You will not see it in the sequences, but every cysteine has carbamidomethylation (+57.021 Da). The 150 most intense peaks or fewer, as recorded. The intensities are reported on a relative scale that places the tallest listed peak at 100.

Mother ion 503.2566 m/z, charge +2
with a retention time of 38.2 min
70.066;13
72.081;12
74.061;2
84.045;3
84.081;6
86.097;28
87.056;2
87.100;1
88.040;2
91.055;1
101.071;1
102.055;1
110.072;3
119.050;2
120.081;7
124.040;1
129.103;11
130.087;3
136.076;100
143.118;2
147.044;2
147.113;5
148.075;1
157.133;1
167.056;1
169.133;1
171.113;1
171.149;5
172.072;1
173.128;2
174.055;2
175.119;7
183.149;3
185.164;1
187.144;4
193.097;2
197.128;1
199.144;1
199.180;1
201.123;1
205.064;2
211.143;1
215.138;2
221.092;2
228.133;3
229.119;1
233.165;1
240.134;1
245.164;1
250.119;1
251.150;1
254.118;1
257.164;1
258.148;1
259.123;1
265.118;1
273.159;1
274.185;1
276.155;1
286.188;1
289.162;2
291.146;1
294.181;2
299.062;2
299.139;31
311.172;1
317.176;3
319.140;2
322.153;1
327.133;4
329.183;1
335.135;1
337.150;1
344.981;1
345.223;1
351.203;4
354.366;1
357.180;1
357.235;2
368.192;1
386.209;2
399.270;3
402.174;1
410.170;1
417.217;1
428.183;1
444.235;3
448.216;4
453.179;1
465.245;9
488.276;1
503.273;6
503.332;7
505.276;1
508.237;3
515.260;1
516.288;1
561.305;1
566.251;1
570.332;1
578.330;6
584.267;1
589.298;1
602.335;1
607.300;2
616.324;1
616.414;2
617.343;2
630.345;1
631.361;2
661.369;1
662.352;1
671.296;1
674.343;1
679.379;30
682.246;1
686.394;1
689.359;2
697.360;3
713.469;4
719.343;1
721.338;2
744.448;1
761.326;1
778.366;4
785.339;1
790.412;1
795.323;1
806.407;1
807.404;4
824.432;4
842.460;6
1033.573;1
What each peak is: 136.076 is imm(Y) | 299.139 is a2+ | 679.379 is y6+ | 86.097 is imm(L/I) | 129.103 is y1-H2O+ | 465.245 is y4+ | 120.081 is imm(F) | 84.081 is imm(K-NH3) | 578.330 is y5+ | 147.113 is y1+ | 351.203 is y3+ | 824.432 is y7-H2O+ | 327.133 is b2+ | 187.144 is int. TI-CO | 448.216 is y4-NH3+ | 130.087 is y1-NH3+ | 228.133 is int. IN | 319.140 is int. NGF | 215.138 is int. TI | 74.061 is imm(T) | 87.056 is imm(N) | 294.181 is y2+ | 172.072 is int. NG | 265.118 is int. YT | 87.100 is imm(L/I) M+1 | 329.183 is int. TIN | 197.128 is int. TI-H2O | 662.352 is y6-NH3+ | 661.369 is y6-H2O+ | 410.170 is b3-H2O+ | 561.305 is y5-NH3+ | 311.172 is int. TIN-H2O | 428.183 is b3+
Peptide: YYTINGFK (confident)
Modifications: none | Formula: C49H68N10O13 | Theoretical neutral mass: 1004.4967 Da | Share of listed intensity explained: 62% | Organism: Sordaria macrospora | Residues whose order the peaks leave open: none

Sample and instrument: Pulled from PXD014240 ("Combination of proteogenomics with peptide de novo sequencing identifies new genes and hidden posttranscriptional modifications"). The sample was prepared from Sordaria macrospora. Sample details: strain: R19027 (wild type); genotype: wild type; genome: PRJNA391581; material: mycelium; time: 7 days; medium: BMM liquid medium; method: trypsin digestion, pH 8. The digestion used trypsin.